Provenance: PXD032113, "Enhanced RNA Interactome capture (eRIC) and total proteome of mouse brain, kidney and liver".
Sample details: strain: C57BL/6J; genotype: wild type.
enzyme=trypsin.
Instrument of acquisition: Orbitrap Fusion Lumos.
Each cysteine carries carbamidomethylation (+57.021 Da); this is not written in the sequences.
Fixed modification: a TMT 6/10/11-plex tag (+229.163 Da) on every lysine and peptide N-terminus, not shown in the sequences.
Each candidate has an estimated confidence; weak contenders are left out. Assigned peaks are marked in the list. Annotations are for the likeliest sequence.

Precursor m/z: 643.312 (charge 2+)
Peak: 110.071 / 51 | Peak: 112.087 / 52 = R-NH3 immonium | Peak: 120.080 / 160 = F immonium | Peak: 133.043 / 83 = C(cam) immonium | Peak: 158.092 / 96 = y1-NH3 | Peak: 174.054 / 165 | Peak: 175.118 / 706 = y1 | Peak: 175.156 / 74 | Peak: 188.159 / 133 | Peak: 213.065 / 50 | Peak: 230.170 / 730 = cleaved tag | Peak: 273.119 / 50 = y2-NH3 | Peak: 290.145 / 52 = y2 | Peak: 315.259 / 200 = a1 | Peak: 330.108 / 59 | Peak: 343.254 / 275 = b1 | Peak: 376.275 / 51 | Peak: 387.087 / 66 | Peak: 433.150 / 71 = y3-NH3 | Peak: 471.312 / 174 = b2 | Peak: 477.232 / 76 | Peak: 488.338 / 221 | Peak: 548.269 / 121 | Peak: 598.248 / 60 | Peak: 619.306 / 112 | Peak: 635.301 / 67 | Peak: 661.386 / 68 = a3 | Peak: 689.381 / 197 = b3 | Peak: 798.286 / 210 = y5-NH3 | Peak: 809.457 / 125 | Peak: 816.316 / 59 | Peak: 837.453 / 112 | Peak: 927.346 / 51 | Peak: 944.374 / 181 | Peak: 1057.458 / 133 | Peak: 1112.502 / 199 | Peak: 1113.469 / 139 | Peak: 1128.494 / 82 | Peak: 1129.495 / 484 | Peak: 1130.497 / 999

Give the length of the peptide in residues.
The peptide is 7 residues long.

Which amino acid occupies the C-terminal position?
Residue: arginine (R).

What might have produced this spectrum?
LQW[Dioxidation]FCDR 90%

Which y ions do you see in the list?
y1 and y2.